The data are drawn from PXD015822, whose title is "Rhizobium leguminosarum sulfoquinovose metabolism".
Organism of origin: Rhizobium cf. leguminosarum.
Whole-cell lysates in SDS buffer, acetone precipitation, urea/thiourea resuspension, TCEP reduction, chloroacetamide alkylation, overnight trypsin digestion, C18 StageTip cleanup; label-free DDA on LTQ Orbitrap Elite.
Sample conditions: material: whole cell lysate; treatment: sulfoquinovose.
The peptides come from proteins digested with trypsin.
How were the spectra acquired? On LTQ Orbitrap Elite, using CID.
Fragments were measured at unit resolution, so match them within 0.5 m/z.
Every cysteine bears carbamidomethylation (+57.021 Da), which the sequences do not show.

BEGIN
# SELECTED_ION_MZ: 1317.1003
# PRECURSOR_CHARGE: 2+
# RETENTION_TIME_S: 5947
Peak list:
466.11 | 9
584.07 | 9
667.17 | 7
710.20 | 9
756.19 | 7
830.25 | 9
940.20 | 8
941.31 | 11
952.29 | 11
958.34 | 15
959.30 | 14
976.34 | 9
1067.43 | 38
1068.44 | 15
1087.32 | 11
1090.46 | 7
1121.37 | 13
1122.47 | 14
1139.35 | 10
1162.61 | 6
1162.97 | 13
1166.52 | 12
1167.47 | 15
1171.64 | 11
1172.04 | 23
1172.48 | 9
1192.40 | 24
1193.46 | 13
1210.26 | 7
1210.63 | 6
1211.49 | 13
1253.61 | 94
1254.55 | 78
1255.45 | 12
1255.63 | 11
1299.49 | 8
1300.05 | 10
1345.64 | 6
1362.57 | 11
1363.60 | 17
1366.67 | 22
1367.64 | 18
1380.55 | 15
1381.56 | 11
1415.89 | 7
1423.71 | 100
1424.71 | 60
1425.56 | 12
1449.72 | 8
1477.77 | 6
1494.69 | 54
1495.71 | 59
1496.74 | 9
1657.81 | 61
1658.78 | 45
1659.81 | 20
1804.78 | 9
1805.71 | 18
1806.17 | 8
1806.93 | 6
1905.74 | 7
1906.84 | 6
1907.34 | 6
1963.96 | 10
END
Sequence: YQYESGTFYAGLSVDELEDGVYK [50%]; YQYESGTFYAGISVDELEDGVYK [50%]
The sequence fits with Ile and with Leu.
Fragment matches for the leading candidate: 1067.43 (y9+), 1166.52 (y10+), 1253.61 (y11+), 1366.67 (y12+), 1423.71 (y13+), 1494.69 (y14+), 1657.81 (y15+), 1804.78 (y16+), 1090.46 (y20++), 1171.64 (y21++), 976.34 (b8+), 1139.35 (b9+), 1210.63 (b10+), 1380.55 (b12+), 1477.77 (y14-NH3+), 1162.61 (y21-H2O++), 958.34 (b8-H2O+), 1121.37 (b9-H2O+), 1122.47 (b9-NH3+), 1192.40 (b10-H2O+), 1362.57 (b12-H2O+), 1363.60 (b12-NH3+), 1449.72 (b13-H2O+), 710.20 (b6-H2O+ or y6+), 1068.44 (y9+ isotope), 1254.55 (y11+ isotope), 1367.64 (y12+ isotope), 1381.56 (b12+ isotope), 1424.71 (y13+ isotope), 1495.71 (y14+ isotope), 1658.78 (y15+ isotope)